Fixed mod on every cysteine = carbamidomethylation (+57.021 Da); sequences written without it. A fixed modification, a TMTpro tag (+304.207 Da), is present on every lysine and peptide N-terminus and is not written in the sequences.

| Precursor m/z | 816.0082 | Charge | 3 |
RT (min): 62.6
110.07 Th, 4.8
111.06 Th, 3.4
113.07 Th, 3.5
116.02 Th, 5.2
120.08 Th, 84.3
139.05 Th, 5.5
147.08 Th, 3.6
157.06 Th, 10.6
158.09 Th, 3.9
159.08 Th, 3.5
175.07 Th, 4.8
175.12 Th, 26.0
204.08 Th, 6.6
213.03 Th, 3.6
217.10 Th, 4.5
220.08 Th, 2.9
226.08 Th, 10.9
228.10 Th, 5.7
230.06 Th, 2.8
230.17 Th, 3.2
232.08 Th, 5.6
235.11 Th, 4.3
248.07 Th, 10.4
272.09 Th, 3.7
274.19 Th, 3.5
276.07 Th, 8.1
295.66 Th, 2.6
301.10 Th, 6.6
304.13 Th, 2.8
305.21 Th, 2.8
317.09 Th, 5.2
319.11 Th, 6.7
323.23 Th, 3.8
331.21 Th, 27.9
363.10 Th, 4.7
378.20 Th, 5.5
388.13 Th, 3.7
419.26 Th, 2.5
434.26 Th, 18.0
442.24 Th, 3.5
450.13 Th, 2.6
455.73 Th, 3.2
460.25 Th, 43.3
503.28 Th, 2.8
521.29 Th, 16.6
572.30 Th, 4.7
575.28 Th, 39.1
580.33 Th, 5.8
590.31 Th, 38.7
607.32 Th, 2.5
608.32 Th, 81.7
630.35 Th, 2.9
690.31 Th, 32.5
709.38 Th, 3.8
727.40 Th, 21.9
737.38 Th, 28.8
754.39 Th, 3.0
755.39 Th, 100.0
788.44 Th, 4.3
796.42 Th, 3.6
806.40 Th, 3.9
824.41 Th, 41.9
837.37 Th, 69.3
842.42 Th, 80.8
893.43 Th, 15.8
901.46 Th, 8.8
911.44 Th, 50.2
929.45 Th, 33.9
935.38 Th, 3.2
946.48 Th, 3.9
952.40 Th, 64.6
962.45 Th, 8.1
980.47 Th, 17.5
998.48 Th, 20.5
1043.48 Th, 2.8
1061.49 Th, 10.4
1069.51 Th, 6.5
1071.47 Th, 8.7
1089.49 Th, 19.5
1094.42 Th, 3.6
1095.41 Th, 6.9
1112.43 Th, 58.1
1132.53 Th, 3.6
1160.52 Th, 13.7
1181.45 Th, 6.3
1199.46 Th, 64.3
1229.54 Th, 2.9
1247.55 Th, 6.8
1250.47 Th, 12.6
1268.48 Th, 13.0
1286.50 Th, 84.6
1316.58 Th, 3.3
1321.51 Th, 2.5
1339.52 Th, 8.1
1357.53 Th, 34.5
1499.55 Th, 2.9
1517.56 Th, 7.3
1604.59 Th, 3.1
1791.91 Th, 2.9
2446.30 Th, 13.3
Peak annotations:
175.12: y1
274.19: y2
331.21: y3
460.25: y4
575.28: y5
690.31: y6
837.37: y7
952.40: y8
1112.43: y9
1199.46: y10
1286.50: y11
1357.53: y12
1517.56: y13
1604.59: y14
434.26: b1
521.29: b2
608.32: b3
755.39: b4
842.42: b5
929.45: b6
1089.49: b7
1160.52: b8
1247.55: b9
158.09: y1-NH3
442.24: y4-H2O
935.38: y8-NH3
1094.42: y9-H2O
1095.41: y9-NH3
1181.45: y10-H2O
1268.48: y11-H2O
1339.52: y12-H2O
1499.55: y13-H2O
503.28: b2-H2O
590.31: b3-H2O
737.38: b4-H2O
824.41: b5-H2O
911.44: b6-H2O
1071.47: b7-H2O
1229.54: b9-H2O
1316.58: b10-H2O
580.33: a3
727.40: a4
901.46: a6
1061.49: a7
1132.53: a8
147.08: int. SS-CO
157.06: int. SS-H2O
159.08: int. AS
175.07: int. SS
204.08: int. CA-CO
217.10: int. SF-H2O
220.08: int. SC-CO
230.06: int. SC-H2O
232.08: int. CA
235.11: int. SF
248.07: int. SC
276.07: int. CD
301.10: int. SCA-H2O
319.11: int. SCA
363.10: int. SCD
450.13: int. SSCD
120.08: F immonium
305.21: cleaved tag
Suggested sequence: ESSFSSCASSCDFDDEGVR, 99%
Modifications: only the fixed ones
Intensity explained: 87%
Bond coverage: 18 of 18
Observed mass: 2445.003 Da

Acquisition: Species of origin: Rattus norvegicus. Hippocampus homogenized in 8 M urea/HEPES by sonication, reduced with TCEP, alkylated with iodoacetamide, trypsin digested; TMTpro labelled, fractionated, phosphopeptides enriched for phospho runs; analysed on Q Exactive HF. Sample conditions: material: hippocampus; time: young adult (8 weeks old at start); tmt mix: ethanol gavage and water gavage rats; fraction: 5. enzyme=trypsin. These spectra were measured on Q Exactive HF.